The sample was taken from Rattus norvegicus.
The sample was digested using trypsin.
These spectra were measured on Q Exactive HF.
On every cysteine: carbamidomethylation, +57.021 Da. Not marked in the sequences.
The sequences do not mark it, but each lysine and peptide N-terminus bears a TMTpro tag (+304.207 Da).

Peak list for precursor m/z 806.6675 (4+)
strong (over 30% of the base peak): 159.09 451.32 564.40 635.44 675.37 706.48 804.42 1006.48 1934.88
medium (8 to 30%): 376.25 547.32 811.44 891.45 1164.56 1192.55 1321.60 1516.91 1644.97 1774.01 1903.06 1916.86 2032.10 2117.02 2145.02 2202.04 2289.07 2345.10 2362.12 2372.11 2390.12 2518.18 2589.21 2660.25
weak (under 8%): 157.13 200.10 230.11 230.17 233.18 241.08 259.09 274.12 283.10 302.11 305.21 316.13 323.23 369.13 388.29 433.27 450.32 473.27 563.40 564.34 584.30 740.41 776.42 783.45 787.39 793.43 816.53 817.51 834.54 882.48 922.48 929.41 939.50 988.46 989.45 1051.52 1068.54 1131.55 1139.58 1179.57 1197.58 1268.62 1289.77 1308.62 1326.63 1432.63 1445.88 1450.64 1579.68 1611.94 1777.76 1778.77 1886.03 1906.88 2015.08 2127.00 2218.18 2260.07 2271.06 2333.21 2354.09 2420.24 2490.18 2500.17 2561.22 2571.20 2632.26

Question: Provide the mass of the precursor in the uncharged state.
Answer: 3222.641 Da, the result of (m/z minus 1.00728) times 4.

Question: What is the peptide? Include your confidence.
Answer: {"AGNQESDWEEEQARPLGSTQAALK": "99%"}

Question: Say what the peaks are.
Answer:
451.32,y(1) +K
564.40,y(2) +L
635.44,y(3) +A
706.48,y(4) +A
834.54,y(5) +Q
1289.77,y(10)
1445.88,y(11) +R
1516.91,y(12) +A
1644.97,y(13) +Q
1774.01,y(14) +E
1903.06,y(15) +E
2032.10,y(16) +E
2218.18,y(17) +W
2333.21,y(18) +D
2420.24,y(19) +S
376.25,b(1) +A
433.27,b(2) +G
547.32,b(3) +N
675.37,b(4) +Q
804.42,b(5) +E
891.45,b(6) +S
1006.48,b(7) +D
1192.55,b(8) +W
1321.60,b(9) +E
1450.64,b(10) +E
1579.68,b(11) +E
1778.77,b(13) +QA
1934.88,b(14) +R
2145.02,b(16) +PL
2202.04,b(17) +G
2289.07,b(18) +S
2390.12,b(19) +T
2518.18,b(20) +Q
2589.21,b(21) +A
2660.25,b(22) +A
817.51,y(5)-NH3
1886.03,y(15)-NH3
2015.08,y(16)-NH3
787.39,b(5)-NH3
988.46,b(7)-H2O
989.45,b(7)-NH3
1432.63,b(10)-H2O
1916.86,b(14)-H2O
2127.00,b(16)-H2O
2271.06,b(18)-H2O
2372.11,b(19)-H2O
2500.17,b(20)-H2O
2571.20,b(21)-H2O
776.42,a(5)
1164.56,a(8)
1906.88,a(14)
2117.02,a(16)
2362.12,a(19)
2490.18,a(20)
2561.22,a(21)
2632.26,a(22)
200.10,internal QA
230.11,internal TQ
241.08,internal EE-H2O
259.09,internal EE
274.12,internal DW-CO
302.11,internal DW
316.13,internal WE
584.30,internal PLGSTQ
159.09,imm W
305.21,intact tag

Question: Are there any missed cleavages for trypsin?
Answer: No, none.